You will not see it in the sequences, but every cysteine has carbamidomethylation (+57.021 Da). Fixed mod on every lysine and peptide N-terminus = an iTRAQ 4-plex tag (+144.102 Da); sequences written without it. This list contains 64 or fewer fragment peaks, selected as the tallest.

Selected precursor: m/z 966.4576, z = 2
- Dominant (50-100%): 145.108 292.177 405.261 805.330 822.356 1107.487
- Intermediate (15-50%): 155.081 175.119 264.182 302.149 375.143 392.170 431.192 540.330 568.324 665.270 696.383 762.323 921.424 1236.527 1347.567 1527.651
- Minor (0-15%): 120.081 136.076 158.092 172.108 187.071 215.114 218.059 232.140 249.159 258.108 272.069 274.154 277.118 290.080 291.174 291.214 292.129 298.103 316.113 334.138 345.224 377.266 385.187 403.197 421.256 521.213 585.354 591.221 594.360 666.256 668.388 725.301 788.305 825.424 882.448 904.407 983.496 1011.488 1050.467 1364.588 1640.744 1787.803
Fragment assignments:
* 175.119 = y1 +R
* 232.140 = y2 +G
* 392.170 = y3 +C
* 521.213 = y4 +E
* 725.301 = y6 +GF
* 822.356 = y7 +P
* 921.424 = y8 +V
* 1050.467 = y9 +E
* 1107.487 = y10 +G
* 1236.527 = y11 +E
* 1364.588 = y12 +Q
* 1527.651 = y13 +Y
* 1640.744 = y14 +L
* 292.177 = b1 +F
* 405.261 = b2 +L
* 568.324 = b3 +Y
* 696.383 = b4 +Q
* 825.424 = b5 +E
* 882.448 = b6 +G
* 1011.488 = b7 +E
* 158.092 = y1-NH3
* 215.114 = y2-NH3
* 375.143 = y3-NH3
* 805.330 = y7-NH3
* 1347.567 = y12-NH3
* 264.182 = a1
* 377.266 = a2
* 540.330 = a3
* 668.388 = a4
* 983.496 = a7
* 155.081 = internal PG
* 187.071 = internal EG
* 218.059 = internal CG
* 258.108 = internal QE
* 272.069 = internal EC-H2O
* 277.118 = internal FE
* 290.080 = internal EC
* 292.129 = internal YQ
* 298.103 = internal EGE-H2O
* 302.149 = internal PGF
* 316.113 = internal EGE
* 334.138 = internal GFE
* 431.192 = internal PGFE
* 591.221 = internal PGFEC
* 120.081 = imm(F)
* 136.076 = imm(Y)
* 145.108 = intact tag
First choice: FLYQEGEVPGFECGR
Confidence in the match: very strong
Calculated monoisotopic mass: 1930.9005 Da
Mass error: +0.1 ppm
Share of listed intensity explained: 87%
Backbone bonds with an ion: 13 of 14
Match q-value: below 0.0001
Source protein: Dynein axonemal heavy chain 8 (Dnah8, Q91XQ0)
Location: 219-233
Protein's organism: Mus musculus
Measured neutral mass: 1930.901 Da
Order not shown by the fragments: G10-F11

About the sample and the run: Sample: Mus musculus. Recorded for this sample: material: sperm; itraq mix: Cmtm4 knockout and wild type. The peptides come from proteins digested with trypsin. Run on Q Exactive.